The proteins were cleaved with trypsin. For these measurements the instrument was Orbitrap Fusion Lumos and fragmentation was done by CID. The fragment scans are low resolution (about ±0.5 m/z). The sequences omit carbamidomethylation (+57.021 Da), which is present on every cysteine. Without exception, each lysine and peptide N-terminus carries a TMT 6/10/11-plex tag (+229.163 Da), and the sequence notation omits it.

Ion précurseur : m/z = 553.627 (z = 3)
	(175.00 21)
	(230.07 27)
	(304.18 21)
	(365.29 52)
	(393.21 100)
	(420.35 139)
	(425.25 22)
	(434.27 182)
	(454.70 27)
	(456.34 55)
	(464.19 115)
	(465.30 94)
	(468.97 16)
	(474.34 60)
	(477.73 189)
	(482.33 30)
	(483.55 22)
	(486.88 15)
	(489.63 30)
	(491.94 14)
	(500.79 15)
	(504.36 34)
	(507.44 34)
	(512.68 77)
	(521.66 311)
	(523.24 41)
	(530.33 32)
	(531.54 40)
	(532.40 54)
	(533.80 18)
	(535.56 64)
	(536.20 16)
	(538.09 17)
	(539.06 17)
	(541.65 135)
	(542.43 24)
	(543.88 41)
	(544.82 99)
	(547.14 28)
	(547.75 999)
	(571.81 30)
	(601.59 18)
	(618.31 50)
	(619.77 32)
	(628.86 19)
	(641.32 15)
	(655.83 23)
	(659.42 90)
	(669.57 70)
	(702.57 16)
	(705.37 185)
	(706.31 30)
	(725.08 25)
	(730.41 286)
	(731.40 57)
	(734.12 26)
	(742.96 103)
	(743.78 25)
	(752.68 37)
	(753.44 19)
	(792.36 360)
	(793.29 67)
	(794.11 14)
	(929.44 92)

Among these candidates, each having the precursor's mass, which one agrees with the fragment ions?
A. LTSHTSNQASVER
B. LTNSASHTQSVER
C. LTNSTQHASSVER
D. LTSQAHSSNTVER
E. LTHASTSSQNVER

Answer: D

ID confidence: 99%
Matched peaks: 304.18 (y2), 504.36 (y4), 618.31 (y5), 705.37 (y6), 792.36 (y7), 929.44 (y8), 659.42 (b4), 730.41 (b5), 434.27 (b6^2), 477.73 (b7^2), 521.66 (b8^2), 742.96 (b12^2), 547.75 (precursor-H2O^3), 706.31 (y6+i), 731.40 (b5+i), 793.29 (y7+i)